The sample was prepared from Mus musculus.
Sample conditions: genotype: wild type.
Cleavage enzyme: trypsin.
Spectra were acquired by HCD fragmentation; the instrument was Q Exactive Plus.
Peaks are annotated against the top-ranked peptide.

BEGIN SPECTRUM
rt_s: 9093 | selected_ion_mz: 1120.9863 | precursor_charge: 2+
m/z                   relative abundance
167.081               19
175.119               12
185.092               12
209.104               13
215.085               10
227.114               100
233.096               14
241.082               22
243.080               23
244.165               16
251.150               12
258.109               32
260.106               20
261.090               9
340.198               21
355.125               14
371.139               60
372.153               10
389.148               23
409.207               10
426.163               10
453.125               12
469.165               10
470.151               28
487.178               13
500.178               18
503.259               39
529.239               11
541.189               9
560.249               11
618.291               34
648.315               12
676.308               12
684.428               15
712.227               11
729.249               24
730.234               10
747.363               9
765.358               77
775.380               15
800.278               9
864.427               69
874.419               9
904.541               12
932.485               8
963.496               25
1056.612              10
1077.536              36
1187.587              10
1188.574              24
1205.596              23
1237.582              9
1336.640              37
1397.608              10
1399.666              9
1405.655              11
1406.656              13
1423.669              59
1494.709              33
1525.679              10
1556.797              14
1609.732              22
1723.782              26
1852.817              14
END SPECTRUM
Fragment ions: y2 at 227.114 | y6 at 765.358 | y7 at 864.427 | b3-H2O at 371.139 | y12 at 1423.669 | y4 at 503.259 | y11 at 1336.640 | y9 at 1077.536 | y5 at 618.291 | y13 at 1494.709 | int. QE at 258.109 | y15 at 1723.782 | y8 at 963.496 | b6-H2O at 729.249 | y10-NH3 at 1188.574 | b3 at 389.148 | y10 at 1205.596 | b2-H2O at 243.080 | y14 at 1609.732 | y3 at 340.198 | int. MQ at 260.106 | b4-H2O at 500.178 | y16 at 1852.817 | a2 at 233.096 | y2-H2O at 209.104 | y12-H2O 13C at 1406.656 | int. QEND at 487.178 | int. LH at 251.150 | y12-H2O at 1405.655 | int. DYLH at 529.239 | int. QEN at 372.153 | y10-H2O at 1187.587 | b6-NH3 at 730.234 | b2 at 261.090
Ranked matches:
1. EMQENDASMQNVVFDYLHA: very high
Modified residues: none | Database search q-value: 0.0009 | Order taken from the database: E1-M2, H18-A19